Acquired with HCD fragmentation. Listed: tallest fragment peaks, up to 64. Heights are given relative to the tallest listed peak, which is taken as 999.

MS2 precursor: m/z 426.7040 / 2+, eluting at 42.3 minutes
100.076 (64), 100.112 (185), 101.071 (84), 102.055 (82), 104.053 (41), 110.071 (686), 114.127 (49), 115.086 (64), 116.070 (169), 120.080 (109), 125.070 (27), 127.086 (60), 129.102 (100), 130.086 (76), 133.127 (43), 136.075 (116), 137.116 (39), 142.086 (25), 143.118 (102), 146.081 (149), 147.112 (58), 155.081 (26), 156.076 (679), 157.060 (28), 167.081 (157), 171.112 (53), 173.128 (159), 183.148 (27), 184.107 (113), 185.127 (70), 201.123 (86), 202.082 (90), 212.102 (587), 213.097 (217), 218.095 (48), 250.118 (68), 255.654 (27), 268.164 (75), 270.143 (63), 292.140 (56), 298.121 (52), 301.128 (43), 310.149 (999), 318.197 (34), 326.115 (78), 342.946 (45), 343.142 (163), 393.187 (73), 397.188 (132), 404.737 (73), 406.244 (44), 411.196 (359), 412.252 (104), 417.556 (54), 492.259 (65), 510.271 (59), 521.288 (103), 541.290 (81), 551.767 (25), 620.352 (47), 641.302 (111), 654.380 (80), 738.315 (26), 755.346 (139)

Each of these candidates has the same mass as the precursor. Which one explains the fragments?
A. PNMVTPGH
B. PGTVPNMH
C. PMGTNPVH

PNMVTPGH, labeled A. Matched ions (b and y): 8 for A, 3 for B and 2 for C.

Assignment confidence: 99%
Marked peaks: Imm-M 104.053, Imm-H 110.071, internal-PG-CO 127.086, internal-PG 155.081, y1 156.076, internal-VT-CO 173.128, a2 184.107, internal-VT 201.123, b2 212.102, y2 213.097, y3-H2O 292.140, y3 310.149, b3-NH3 326.115, b3 343.142, y4-H2O 393.187, y4 411.196, y5-H2O 492.259, y6 641.302, y7-NH3 738.315, y7 755.346